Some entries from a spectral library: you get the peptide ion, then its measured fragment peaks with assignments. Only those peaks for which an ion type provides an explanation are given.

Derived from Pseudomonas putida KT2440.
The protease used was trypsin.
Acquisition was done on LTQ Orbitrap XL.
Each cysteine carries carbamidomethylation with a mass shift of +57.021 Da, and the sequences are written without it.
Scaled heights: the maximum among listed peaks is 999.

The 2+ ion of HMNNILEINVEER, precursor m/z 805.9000
175.1182 241 y1
241.1106 122 a2
269.1052 999 b2
304.1612 157 y2
365.1371 102 b3-H2O
497.1914 46 b4
610.2767 215 b5
646.3235 43 y5
759.3915 49 y6
797.3832 329 p-NH3^2+
888.4410 264 y7
1001.5240 630 y8
1228.6420 180 y10
1342.6942 926 y11
1473.7186 291 y12
Reliability: 99%

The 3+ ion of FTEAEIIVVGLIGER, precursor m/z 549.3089
120.0805 820 imm F
143.1174 68 internal GL-CO
171.1122 66 internal GL
175.1189 341 y1
361.1818 383 y3
474.2648 316 y4
587.3411 69 y5
644.3723 999 y6
691.3281 334 b6
743.4373 444 y7
842.4953 123 y8
Reliability: 99%

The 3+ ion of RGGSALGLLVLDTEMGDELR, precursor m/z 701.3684
175.1186 209 y1
229.1186 125 internal LD
288.2010 61 y2
356.7075 63 b8^2+
413.2517 177 b9^2+
462.7859 58 b10^2+
589.2902 401 y5
599.3230 407 b7
712.4072 999 b8
720.3275 386 y6
825.4940 997 b9
849.3730 212 y7
924.5605 484 b10
950.4171 382 y8
1065.4525 690 y9
1178.5327 429 y10
Reliability: 99%